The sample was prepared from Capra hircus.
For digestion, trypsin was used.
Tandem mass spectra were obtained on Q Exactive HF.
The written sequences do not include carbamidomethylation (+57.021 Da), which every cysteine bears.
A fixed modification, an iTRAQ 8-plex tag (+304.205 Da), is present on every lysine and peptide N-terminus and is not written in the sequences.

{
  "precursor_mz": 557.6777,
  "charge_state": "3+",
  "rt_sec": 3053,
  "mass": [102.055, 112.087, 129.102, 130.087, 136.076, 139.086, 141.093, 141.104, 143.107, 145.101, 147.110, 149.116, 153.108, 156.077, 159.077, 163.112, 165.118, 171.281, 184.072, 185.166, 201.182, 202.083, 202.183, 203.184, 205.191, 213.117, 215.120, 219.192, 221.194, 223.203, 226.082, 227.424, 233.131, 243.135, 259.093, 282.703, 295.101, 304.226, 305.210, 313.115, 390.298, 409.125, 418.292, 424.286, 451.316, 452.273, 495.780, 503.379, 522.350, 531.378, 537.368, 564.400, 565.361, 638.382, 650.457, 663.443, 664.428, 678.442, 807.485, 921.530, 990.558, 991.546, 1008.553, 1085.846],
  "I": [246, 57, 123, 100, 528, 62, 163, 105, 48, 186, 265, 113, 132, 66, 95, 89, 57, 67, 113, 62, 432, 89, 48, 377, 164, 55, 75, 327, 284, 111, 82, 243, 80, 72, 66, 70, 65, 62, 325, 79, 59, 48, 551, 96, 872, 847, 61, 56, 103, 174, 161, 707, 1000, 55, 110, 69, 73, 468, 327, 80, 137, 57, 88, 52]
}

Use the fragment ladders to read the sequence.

Neutral mass 1670.011 Da (precursor m/z 557.6777, 3+).

The b series is read from the N-terminus and starts from a proton (1.007):
b1 452.273: +451.266 = F with the terminal +304.21
b2 565.361: +113.088 = L/I
b3 678.442: +113.081 = L/I
b4 807.485: +129.043 = E
b5 921.530: +114.045 = N
b6 1008.553: +87.023 = S
MH+ minus water minus the last b ion: 644.45 = a gap of unknown composition

These singly charged ions give only part of the sequence: FLLENS[644.45]. L = Leu or Ile.

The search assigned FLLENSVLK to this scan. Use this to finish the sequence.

- VLK[+304.2054]: calculated 644.453, observed 644.45
The whole peptide comes to 1670.023 Da, against 1670.011 measured.

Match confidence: 0.99
Assignments: imm E 102.055, internal NS-H2O 184.072, internal NS 202.083, y2++ 282.703, intact tag 305.210, a1 424.286, y1 451.316, b1 452.273, a2 537.368, y2 564.400, b2 565.361, a3 650.457, b3 678.442, b4 807.485, b5 921.530, b6-H2O 990.558, b6-NH3 991.546, b6 1008.553